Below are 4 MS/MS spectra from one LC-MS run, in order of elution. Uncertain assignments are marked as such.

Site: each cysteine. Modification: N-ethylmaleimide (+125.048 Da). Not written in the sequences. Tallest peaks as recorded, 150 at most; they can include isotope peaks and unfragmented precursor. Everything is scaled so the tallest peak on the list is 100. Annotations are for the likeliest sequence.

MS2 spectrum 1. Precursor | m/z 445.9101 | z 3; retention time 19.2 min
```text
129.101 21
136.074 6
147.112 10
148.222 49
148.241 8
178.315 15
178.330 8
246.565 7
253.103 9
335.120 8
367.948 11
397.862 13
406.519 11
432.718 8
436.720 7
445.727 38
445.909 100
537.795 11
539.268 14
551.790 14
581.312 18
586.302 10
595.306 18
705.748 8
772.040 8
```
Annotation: no ion series assigned
Leading candidate: unassigned

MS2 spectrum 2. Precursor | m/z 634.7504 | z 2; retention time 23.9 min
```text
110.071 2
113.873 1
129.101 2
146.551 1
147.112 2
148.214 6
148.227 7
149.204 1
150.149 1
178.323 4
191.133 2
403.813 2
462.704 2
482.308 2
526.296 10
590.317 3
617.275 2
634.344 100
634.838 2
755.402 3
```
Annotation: no ion series assigned
Leading candidate: none found

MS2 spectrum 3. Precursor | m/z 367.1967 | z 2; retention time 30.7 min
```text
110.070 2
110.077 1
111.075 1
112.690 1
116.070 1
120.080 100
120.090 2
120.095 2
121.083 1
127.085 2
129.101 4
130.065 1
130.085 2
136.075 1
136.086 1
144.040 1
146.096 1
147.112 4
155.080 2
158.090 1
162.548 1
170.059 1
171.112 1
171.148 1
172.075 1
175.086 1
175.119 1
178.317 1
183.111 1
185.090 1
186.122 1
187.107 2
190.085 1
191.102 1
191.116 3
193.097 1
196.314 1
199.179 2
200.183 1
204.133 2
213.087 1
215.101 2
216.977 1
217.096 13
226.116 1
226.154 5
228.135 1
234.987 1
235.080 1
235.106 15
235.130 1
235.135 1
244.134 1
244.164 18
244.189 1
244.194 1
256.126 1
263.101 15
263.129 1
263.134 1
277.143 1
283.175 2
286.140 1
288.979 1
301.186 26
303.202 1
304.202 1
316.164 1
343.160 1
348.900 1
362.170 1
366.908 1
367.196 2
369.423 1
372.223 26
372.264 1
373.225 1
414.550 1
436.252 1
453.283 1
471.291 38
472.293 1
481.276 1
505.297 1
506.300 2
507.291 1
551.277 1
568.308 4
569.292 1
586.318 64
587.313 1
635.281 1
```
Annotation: 147.112 (y1); 244.164 (y2); 301.186 (y3); 372.223 (y4); 471.291 (y5); 586.318 (y6); 263.101 (b2); 362.170 (b3); 129.101 (y1-H2O); 130.085 (y1-NH3); 226.154 (y2-H2O); 283.175 (y3-H2O); 568.308 (y6-H2O); 569.292 (y6-NH3); 235.106 (a2); 367.196 (parent 2+); 127.085 (int(GP-CO)); 155.080 (int(GP)); 171.112 (int(VA)); 187.107 (int(DV-CO)); 215.101 (int(DV)); 226.116 (int(AGP)); 228.135 (int(VAG)); 286.140 (int(DVA)); 343.160 (int(DVAG)); 120.080 (imm. F); 121.083 (imm. F iso1); 373.225 (y4 iso1); 472.293 (y5 iso1)
Leading candidate: FDVAGPK
P(correct): 95%
Also possible: none found
Elemental formula: C34H52N8O10
Explained intensity: 86%

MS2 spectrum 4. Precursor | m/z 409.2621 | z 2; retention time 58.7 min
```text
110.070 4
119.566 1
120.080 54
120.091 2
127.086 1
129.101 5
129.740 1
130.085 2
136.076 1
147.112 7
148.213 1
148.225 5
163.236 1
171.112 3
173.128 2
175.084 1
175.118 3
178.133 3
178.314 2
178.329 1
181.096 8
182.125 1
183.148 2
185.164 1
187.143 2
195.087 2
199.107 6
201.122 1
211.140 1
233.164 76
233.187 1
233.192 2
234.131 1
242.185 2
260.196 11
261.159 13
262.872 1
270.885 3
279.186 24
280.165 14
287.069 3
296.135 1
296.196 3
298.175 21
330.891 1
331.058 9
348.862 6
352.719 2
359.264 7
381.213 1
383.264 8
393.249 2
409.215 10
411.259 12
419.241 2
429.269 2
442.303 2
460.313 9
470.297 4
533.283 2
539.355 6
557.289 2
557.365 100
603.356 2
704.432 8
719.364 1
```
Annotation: 147.112 (y1); 260.196 (y2); 359.264 (y3); 460.313 (y4); 557.365 (y5); 279.186 (y5 2+); 704.432 (y6); 352.719 (y6 2+); 261.159 (b2); 129.101 (y1-H2O); 130.085 (y1-NH3); 242.185 (y2-H2O); 442.303 (y4-H2O); 539.355 (y5-H2O); 233.164 (a2); 171.112 (int(PT-CO)); 173.128 (int(TV-CO)); 181.096 (int(PT-H2O)); 199.107 (int(PT)); 201.122 (int(TV)); 280.165 (int(PTV-H2O)); 298.175 (int(PTV)); 411.259 (int(PTVL)); 120.080 (imm. F)
Leading candidate: LFPTVLK
P(correct): 95%
Also possible: none found
Elemental formula: C41H68N8O9
Explained intensity: 80%

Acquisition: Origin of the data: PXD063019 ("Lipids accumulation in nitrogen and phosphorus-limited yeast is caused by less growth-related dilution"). The study's record names Yarrowia lipolytica and Rhodotorula toruloides. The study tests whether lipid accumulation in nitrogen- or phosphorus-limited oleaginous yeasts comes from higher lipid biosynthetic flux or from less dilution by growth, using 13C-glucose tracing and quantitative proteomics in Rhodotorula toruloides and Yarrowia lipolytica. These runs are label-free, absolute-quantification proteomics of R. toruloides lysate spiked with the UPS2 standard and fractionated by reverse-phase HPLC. Sample details: strain: IFO0880; material: cells; method: label-free data-dependent acquisition, Orbitrap Fusion Lumos. Enzyme: trypsin. Note that fragmentation was by HCD.